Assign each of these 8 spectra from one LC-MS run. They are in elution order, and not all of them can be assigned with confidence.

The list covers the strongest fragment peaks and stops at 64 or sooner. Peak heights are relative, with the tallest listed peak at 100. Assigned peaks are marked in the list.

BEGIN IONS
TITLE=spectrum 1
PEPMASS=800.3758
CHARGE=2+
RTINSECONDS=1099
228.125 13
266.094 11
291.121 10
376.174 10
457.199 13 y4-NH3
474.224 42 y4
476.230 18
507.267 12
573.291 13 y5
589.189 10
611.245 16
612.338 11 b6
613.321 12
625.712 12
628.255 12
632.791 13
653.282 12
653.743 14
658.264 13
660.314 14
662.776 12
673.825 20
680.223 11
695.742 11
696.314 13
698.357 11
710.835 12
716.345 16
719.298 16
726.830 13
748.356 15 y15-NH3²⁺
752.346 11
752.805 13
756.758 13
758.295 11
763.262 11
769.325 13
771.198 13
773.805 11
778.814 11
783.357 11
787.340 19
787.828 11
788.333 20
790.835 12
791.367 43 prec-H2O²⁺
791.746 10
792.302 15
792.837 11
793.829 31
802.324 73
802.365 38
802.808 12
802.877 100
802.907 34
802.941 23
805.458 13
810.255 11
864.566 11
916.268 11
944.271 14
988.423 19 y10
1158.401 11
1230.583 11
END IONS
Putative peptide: SPSVQIDSGS(-18.01)SVPSDR
How sure: doubtful
Could also be: SPSVQIDS(-18.01)GSSVPSDR - doubtful; SPSVQIDSGSS(-18.01)VPSDR - doubtful; SPSVQID(-18.01)SGSSVPSDR - doubtful

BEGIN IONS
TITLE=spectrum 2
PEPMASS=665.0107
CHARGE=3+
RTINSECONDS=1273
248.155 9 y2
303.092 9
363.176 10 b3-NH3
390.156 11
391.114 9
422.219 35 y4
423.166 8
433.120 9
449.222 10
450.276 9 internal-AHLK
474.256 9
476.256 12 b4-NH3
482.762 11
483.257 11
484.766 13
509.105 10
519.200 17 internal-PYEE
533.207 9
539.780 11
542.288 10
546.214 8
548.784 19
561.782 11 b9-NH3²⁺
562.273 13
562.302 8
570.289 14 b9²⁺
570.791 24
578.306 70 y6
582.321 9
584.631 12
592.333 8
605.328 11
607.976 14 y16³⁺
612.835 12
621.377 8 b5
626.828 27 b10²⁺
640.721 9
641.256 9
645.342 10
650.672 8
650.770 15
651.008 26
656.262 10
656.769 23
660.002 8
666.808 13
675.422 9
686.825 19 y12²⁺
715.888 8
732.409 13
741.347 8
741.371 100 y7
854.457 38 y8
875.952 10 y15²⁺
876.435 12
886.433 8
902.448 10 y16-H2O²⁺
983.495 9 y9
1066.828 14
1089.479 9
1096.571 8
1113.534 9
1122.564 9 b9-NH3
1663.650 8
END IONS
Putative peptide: K(+43.01)AHLKPYEEIYGVSSTK
How sure: doubtful
Could also be: KAHLK(+43.01)PYEEIYGVSSTK - doubtful

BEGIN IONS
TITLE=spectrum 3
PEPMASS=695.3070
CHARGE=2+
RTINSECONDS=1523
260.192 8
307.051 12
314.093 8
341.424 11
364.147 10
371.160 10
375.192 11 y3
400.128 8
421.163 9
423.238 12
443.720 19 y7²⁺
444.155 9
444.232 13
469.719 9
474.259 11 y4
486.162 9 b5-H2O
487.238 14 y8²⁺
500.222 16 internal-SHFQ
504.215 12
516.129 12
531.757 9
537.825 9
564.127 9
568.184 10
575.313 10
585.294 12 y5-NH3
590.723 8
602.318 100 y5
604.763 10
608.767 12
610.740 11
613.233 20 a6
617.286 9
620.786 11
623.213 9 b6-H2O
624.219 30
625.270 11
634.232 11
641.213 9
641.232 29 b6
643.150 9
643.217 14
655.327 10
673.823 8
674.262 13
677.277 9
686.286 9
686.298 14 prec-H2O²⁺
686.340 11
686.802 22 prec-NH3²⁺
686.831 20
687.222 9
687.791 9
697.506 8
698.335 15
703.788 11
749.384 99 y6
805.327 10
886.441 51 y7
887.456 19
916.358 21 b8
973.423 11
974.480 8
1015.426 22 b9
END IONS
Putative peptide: C(+39.99)VSSSHFQVAER
How sure: leaning

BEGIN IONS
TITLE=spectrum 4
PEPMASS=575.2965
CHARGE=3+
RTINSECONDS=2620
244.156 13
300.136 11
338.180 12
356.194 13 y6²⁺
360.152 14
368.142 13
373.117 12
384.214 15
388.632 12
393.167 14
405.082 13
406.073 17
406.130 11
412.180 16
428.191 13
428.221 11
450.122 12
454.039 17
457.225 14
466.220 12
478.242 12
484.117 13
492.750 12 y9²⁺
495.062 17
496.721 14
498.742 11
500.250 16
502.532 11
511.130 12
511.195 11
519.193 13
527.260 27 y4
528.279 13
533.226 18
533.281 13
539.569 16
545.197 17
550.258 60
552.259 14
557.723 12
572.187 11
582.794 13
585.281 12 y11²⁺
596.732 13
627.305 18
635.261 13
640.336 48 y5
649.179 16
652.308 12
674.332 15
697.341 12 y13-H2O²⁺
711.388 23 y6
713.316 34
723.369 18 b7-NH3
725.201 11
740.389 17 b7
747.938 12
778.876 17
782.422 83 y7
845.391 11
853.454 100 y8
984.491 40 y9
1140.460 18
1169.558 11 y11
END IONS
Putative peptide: AQIELGQMAAALQSHR
How sure: fairly confident
Backbone bonds with an ion: 7 of 15
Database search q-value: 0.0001

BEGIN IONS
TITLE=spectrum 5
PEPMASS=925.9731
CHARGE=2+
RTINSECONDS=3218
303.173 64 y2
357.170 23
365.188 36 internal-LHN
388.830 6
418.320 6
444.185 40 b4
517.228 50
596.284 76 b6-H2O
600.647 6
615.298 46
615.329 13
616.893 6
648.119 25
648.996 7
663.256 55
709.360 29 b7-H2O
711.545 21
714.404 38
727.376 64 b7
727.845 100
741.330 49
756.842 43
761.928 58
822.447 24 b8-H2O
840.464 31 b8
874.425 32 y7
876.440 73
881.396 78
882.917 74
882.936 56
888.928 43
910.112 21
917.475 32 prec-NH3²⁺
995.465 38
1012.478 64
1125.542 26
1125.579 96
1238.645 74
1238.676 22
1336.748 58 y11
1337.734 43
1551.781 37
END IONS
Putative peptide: PNMTAVLLHNTQLDQR
How sure: leaning

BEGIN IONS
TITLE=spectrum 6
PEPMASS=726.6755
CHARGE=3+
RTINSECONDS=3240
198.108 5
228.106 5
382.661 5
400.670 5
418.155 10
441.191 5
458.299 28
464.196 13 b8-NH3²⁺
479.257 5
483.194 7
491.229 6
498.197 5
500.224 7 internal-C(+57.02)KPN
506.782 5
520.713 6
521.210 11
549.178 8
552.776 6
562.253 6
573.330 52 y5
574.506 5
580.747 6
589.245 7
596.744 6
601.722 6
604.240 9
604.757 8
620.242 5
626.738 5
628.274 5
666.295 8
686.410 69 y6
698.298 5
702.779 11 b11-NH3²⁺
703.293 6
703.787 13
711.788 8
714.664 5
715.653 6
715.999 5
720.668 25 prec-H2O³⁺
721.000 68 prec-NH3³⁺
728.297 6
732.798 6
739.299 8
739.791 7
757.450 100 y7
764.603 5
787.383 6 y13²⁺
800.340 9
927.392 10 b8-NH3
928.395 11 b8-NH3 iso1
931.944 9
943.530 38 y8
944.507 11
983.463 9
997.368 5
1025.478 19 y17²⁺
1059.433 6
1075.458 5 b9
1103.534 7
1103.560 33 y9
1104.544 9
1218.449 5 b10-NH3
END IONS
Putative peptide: QSTC(+57.02)KPNQMC(+57.02)WALDGLLR
How sure: fairly confident
Backbone bonds with an ion: 7 of 17
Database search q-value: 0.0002

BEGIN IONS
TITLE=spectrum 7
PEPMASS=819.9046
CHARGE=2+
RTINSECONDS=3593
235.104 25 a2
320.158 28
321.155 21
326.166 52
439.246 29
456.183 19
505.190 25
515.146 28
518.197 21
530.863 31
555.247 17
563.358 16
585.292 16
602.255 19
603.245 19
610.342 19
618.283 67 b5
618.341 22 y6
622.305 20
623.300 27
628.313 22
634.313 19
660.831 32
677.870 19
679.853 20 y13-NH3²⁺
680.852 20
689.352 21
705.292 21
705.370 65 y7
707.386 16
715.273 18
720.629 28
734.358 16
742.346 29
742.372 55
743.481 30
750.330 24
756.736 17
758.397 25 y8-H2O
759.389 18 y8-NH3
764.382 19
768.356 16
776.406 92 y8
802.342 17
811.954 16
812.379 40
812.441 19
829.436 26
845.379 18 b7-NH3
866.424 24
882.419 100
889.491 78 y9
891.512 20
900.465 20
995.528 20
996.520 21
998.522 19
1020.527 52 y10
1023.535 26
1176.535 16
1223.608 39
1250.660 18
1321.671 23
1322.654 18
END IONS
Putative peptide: DFQNLMLASGELTAK selected as M+1
How sure: fairly confident
Backbone bonds with an ion: 5 of 14
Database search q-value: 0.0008

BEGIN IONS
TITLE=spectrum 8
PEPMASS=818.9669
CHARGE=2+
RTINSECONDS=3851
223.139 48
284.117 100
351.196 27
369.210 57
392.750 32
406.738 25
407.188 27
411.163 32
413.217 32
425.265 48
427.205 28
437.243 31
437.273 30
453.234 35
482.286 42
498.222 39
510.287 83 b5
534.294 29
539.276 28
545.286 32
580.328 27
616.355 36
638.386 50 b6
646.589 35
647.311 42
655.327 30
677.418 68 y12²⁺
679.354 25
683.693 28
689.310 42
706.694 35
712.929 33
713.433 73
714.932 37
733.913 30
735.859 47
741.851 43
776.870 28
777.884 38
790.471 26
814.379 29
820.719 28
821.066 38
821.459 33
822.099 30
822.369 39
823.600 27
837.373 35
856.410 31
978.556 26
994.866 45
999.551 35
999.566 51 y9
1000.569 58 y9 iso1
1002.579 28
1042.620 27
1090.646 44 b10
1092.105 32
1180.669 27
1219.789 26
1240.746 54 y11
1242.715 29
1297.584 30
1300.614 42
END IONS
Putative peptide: PDAILKPELLSAIEK
How sure: fairly confident
Backbone bonds with an ion: 5 of 14
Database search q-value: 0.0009

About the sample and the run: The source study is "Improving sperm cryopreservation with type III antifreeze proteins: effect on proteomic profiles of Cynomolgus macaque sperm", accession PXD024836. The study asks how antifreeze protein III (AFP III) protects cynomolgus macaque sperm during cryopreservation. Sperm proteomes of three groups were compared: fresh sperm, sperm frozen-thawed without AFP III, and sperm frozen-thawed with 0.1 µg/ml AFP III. Cleavage enzyme: trypsin. Spectrometer: timsTOF Pro.